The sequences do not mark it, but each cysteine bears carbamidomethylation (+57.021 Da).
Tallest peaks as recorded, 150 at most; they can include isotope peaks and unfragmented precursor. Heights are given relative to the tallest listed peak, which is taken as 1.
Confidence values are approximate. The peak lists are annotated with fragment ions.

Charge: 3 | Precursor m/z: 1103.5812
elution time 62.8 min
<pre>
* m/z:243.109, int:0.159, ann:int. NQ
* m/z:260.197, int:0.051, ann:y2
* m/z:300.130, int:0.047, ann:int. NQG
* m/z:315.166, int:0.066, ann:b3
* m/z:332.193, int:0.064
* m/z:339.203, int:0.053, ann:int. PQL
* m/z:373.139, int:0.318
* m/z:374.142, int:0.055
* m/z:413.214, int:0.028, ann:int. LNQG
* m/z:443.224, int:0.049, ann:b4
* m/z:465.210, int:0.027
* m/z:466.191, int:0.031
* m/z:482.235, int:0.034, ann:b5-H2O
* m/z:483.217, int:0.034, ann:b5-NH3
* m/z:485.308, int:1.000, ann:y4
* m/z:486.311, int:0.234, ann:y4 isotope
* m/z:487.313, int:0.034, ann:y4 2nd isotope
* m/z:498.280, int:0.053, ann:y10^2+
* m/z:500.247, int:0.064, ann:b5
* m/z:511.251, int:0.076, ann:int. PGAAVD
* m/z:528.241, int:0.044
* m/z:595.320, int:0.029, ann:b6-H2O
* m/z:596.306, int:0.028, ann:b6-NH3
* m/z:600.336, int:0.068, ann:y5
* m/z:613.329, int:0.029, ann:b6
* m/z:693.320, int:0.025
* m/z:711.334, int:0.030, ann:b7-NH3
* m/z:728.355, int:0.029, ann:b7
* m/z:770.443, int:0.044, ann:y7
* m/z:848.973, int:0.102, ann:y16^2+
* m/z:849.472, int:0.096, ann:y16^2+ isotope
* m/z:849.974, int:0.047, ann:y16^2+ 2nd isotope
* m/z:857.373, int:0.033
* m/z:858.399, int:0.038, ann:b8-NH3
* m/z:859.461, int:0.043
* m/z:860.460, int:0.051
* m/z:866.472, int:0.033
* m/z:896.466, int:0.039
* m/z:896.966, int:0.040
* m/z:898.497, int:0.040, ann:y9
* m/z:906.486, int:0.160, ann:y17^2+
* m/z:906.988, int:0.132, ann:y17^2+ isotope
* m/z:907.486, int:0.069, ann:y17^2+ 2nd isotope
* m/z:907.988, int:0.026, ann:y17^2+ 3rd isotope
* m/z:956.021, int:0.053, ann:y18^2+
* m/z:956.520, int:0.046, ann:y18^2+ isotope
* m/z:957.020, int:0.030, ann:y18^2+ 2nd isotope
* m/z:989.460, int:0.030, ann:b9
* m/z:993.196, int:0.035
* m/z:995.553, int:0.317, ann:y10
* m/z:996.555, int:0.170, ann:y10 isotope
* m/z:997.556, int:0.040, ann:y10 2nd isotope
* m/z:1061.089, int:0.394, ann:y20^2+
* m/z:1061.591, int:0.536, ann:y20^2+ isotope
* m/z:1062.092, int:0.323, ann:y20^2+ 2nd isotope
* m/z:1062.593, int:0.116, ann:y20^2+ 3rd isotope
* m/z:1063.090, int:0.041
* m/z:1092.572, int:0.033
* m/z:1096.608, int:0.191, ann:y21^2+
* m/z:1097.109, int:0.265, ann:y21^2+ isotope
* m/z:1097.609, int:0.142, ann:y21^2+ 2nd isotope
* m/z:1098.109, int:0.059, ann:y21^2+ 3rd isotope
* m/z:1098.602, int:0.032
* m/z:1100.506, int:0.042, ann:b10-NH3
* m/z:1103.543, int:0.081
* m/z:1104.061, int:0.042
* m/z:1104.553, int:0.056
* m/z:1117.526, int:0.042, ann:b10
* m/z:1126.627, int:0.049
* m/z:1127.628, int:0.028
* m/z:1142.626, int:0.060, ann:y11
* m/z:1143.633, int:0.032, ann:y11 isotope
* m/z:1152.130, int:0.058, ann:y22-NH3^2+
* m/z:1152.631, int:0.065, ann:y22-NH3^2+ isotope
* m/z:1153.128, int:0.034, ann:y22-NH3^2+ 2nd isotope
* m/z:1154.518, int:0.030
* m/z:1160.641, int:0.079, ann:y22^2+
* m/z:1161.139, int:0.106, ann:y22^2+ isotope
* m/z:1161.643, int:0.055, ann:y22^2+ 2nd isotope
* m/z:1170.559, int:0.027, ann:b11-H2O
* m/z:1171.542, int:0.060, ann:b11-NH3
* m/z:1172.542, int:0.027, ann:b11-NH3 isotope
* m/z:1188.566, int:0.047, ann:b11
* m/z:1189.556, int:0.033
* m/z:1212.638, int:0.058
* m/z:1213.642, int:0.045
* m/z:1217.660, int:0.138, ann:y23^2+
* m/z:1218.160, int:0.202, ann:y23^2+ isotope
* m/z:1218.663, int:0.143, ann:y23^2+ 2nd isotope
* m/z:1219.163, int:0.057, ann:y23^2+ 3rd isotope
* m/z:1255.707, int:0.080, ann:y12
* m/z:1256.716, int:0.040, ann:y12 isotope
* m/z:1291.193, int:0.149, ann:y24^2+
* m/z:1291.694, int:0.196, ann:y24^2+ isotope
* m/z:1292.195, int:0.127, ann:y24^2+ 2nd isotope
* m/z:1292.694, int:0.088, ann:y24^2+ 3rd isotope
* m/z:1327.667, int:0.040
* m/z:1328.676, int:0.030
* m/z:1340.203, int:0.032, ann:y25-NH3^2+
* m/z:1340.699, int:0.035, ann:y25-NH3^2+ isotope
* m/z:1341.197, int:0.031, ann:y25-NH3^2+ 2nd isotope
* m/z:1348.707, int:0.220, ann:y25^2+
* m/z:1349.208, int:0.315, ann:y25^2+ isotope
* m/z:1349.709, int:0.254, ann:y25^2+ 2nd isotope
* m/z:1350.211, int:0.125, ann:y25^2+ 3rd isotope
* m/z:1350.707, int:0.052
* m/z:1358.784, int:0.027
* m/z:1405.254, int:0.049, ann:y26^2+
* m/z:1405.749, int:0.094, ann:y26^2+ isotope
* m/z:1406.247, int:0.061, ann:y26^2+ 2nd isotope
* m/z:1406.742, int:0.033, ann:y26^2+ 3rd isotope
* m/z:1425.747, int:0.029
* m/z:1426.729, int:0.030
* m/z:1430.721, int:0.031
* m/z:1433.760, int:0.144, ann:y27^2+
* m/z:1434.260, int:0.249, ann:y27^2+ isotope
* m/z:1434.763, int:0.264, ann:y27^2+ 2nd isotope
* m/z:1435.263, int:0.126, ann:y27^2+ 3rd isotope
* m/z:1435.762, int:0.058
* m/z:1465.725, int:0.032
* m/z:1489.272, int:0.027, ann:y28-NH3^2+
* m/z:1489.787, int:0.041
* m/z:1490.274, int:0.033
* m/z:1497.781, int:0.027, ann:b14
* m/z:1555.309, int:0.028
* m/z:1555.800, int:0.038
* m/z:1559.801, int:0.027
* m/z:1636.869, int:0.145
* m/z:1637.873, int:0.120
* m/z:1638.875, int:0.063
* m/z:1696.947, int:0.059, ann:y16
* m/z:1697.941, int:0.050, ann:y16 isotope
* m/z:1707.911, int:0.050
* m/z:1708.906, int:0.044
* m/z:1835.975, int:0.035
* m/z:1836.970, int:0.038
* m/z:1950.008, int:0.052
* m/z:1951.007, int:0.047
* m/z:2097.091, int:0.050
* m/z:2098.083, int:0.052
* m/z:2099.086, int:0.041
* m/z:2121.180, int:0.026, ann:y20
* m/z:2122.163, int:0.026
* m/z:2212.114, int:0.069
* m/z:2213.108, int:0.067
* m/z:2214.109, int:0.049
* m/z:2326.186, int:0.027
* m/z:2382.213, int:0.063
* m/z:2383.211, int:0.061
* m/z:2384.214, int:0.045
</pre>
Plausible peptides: {"SLNQGLDFNQAPLVDGRLDLFPGAAVDPQLK": "very high, 99%"}
Mods: none | Elemental formula: C148H234N40O46 | Mass error: +0.5 ppm | Share of listed intensity explained: 77% | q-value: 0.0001 | From protein: Methylenetetrahydrofolate reductase (slr2141, P73677) | Observed mass: 3307.722 Da | Order not fixed by the main ion series: S1-N3, P12-L13, G16-D19, G23-A24, A25-V26, P28-Q29, L30-K31

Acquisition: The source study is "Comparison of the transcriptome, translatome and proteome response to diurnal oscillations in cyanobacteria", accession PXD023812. The analysed material came from Synechocystis sp. PCC 6803 substr. GT-I. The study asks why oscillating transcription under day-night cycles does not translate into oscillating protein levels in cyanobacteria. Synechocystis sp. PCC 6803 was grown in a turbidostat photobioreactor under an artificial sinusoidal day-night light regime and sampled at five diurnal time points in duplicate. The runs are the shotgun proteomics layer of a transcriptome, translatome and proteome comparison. Sample details: strain: PCC 6803 substrain GT-I; material: cells; medium: BG-11; setting: turbidostat photobioreactor, artificial day-night light regime, 7% CO2. Enzyme: trypsin. For these measurements the instrument was Q Exactive HF and fragmentation was done by HCD.